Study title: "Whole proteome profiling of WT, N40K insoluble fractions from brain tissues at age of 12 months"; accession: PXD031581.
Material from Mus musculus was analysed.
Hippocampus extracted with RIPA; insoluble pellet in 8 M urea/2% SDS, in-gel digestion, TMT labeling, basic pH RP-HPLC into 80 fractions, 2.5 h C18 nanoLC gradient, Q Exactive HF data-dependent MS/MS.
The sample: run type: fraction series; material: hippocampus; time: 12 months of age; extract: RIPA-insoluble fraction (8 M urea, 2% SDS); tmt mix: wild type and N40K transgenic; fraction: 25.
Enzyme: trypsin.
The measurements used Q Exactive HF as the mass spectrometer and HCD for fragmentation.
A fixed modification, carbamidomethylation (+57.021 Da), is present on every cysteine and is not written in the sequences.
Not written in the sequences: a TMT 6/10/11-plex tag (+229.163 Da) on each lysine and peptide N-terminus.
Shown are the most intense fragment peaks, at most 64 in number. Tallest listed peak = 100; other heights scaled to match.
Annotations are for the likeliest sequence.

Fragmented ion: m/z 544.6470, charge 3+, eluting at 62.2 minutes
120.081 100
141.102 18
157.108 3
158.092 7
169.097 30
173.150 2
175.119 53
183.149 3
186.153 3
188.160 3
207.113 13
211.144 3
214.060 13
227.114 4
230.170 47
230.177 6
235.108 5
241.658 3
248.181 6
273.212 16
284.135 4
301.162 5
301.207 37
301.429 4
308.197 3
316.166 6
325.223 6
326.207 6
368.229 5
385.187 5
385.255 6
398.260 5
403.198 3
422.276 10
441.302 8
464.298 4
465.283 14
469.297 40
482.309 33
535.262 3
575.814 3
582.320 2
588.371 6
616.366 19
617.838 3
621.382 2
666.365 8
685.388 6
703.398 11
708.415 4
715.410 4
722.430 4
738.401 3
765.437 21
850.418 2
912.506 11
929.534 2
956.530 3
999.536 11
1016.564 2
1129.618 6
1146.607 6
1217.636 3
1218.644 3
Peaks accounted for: y(1) (175.119), y(3) (385.255), y(4) (482.309), y(4) 2+ (241.658), y(8) (929.534), y(9) (1016.564), y(10) 2+ (582.320), y(11) 2+ (617.838), y(12) 2+ (666.365), b(1) (301.207), b(2) (398.260), b(3) (469.297), b(4) (616.366), b(5) (703.398), b(9) 2+ (575.814), y(1)-H2O (157.108), y(1)-NH3 (158.092), y(3)-NH3 (368.229), y(4)-H2O (464.298), y(4)-NH3 (465.283), y(5)-NH3 (621.382), y(6)-NH3 (708.415), y(7)-NH3 (765.437), y(8)-NH3 (912.506), y(9)-NH3 (999.536), y(10)-NH3 (1146.607), y(11)-NH3 (1217.636), b(5)-H2O (685.388), a(1) (273.212), a(3) (441.302), a(4) (588.371), int PA-CO (141.102), int PA (169.097), int PL-CO (183.149), int FS-CO (207.113), int PL (211.144), int FS (235.108), int GSR (301.162), int PPL (308.197), int PAF (316.166), int PAFS (403.198), imm. F (120.081), whole tag (230.170), y(11)-NH3 M+1 (1218.644)
ID: APAFSFGSRPPLR
Assignment confidence: high
Molecular formula: C73[13C]4H119N20[15N]O18
Precursor error: +2.8 ppm
Cleavages seen: 8 of 12
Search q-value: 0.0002
Source protein: Ciliary microtubule associated protein 1B (Cimap1b, Q5M8M2)
Residues: 48-60
Species: Mus musculus